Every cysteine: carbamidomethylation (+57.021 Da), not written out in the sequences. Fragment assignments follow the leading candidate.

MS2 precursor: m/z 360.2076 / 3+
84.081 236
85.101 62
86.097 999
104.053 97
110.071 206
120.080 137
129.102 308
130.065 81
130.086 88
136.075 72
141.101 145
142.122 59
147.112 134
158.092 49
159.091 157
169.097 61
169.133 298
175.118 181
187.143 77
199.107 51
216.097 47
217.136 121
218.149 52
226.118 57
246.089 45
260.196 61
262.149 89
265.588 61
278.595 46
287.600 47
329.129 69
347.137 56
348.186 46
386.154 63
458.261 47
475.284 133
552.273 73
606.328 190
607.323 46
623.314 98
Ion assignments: {"y(1)": 147.112, "y(9)++": 475.284, "b(5)": 552.273, "b(6)": 623.314, "y(1)-H2O": 129.102, "y(1)-NH3": 130.086, "a(2)": 199.107, "imm(K-NH3)": 84.081, "imm(L/I)": 86.097}
Proposed peptide: EPVEPAVLPK 0.65

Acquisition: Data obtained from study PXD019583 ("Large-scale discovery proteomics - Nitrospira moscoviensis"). Derived from Nitrospira moscoviensis. The protease here was trypsin. Run on Q Exactive.